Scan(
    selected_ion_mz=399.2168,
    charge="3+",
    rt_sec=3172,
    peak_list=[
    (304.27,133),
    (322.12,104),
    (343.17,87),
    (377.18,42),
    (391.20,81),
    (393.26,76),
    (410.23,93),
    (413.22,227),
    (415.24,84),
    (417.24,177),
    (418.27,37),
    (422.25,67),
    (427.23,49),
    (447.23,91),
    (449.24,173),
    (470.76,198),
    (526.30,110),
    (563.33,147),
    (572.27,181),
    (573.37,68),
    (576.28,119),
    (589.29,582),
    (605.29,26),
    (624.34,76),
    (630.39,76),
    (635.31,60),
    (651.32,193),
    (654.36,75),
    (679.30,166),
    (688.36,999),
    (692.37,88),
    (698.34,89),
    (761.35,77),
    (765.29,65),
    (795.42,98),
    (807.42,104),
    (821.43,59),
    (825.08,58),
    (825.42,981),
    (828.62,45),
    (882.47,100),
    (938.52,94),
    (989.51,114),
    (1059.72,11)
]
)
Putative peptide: SGLIHVGDELR [secure]
PTMs: none
Molecular formula: C51H86N16O17
Theoretical neutral mass: 1194.6357 Da
Precursor mass error: -5.9 ppm
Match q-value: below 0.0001
Taxon: Homo sapiens
Measured neutral mass: 1194.629 Da
Order taken from the database: S1-G2, G7-D8, E9-R11
Fragment annotation: [(413.22, "y7^2"), (417.24, "y3"), (526.30, "y9^2"), (572.27, "y5-NH3"), (589.29, "y5"), (688.36, "y6"), (807.42, "y7-H2O"), (825.42, "y7"), (938.52, "y8")]

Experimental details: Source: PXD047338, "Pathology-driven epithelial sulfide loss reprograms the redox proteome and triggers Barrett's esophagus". Sampled organism(s): Homo sapiens. The sample: material: esophageal biopsy. Protease used: trypsin. What were the spectra measured on? timsTOF Pro 2.